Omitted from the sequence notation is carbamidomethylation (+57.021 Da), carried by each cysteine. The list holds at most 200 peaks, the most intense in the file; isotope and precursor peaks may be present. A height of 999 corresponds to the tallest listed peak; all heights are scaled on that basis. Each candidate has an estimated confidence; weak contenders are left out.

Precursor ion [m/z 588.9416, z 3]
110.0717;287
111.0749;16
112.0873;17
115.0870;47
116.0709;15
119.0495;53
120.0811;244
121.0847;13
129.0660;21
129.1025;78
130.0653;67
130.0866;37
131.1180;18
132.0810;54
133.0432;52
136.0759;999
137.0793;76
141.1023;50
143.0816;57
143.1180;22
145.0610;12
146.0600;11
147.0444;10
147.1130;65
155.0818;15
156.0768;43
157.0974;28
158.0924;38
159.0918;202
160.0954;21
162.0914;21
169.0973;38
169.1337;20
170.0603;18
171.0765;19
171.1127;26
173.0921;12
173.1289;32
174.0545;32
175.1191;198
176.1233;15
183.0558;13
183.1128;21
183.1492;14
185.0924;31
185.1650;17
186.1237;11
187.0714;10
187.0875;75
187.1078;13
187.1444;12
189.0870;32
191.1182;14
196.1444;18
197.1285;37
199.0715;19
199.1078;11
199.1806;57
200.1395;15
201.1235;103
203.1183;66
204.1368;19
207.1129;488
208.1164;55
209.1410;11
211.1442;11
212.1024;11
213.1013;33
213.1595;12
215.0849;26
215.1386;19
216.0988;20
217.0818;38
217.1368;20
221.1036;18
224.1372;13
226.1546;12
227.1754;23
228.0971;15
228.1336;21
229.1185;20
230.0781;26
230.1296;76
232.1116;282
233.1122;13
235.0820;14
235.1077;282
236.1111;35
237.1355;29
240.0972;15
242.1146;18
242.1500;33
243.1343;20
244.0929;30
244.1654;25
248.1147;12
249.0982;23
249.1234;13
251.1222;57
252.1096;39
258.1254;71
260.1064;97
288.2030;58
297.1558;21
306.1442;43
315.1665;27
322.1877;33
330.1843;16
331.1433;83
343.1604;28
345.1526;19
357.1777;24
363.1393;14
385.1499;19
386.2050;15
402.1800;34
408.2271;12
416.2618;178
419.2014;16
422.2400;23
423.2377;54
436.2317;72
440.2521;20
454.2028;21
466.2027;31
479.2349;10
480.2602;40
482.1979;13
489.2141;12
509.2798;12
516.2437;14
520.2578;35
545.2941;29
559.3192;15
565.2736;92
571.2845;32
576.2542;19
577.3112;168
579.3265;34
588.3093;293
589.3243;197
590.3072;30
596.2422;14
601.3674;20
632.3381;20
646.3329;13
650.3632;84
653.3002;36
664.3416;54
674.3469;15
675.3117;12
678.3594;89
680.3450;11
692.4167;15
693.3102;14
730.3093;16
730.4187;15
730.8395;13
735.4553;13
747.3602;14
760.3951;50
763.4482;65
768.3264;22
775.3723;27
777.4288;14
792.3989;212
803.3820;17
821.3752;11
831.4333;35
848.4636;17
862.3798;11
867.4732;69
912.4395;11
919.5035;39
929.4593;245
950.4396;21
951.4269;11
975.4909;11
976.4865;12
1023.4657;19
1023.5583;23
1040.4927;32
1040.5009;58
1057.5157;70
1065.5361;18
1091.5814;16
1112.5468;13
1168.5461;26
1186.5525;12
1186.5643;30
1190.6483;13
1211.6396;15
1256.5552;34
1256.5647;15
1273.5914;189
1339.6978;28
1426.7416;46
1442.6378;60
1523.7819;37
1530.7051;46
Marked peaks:
- y1 +R, 175.1191
- y2 +F, 322.1877
- y3 +N, 436.2317
- y4 +E, 565.2736
- y5 +L, 678.3594
- y6 +N, 792.3989
- y7 +H, 929.4593
- y8 +Q, 1057.5157
- y9 +E, 1186.5643
- y10 +S, 1273.5914
- y12 +AW, 1530.7051
- b2 +YA, 235.1077
- b3 +A, 306.1442
- y1-NH3, 158.0924
- y3-NH3, 419.2014
- y6-NH3, 775.3723
- y7-NH3, 912.4395
- y8-NH3, 1040.4927
- y8-H2O++, 520.2578
- y9-H2O, 1168.5461
- y10-NH3, 1256.5552
- y11-NH3, 1442.6378
- a2, 207.1129
- internal-AA-CO, 115.0870
- internal-AA, 143.0816
- internal-SE-CO, 189.0870
- internal-SE-H2O, 199.0715
- internal-NL-CO, 200.1395
- internal-LE-CO, 215.1386
- internal-EN-CO, 216.0988
- internal-SE, 217.0818
- internal-NL, 228.1336
- internal-AW-CO, 230.1296
- internal-LE, 243.1343
- internal-EN, 244.0929
- internal-HN, 252.1096
- internal-AW, 258.1254
- internal-NLE, 357.1777
- internal-SEQH, 482.1979
- immonium H, 110.0717
- immonium R-NH3, 112.0873
- immonium F, 120.0811
- immonium Y, 136.0759
- immonium W, 159.0918
- immonium H 13C, 111.0749
- immonium F 13C, 121.0847
- immonium Y 13C, 137.0793
- immonium W 13C, 160.0954
- y1 13C, 176.1233
- a2 13C, 208.1164
- b2 13C, 236.1111
Peptide candidates:
* YAAWSEQHNLENFR	almost certain
PTMs: none; Precursor error: +0.8 ppm; Share of listed intensity explained: 50%; Backbone bonds with an ion: 12 of 13; Precursor neutral mass: 1763.803 Da; Residues whose order the peaks leave open: Y1-A2

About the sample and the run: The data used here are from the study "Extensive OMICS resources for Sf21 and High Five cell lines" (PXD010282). Species in the dataset: Spodoptera frugiperda and Trichoplusia ni. Sample details: strain: Sf21; material: cells; extract: tryptic peptides, high pH reversed-phase prefractionated; method: MaxQuant Andromeda peak list, HCD FTMS. Proteins were proteolysed with trypsin. The software merged each recognised isotope cluster into one peak at charge 1.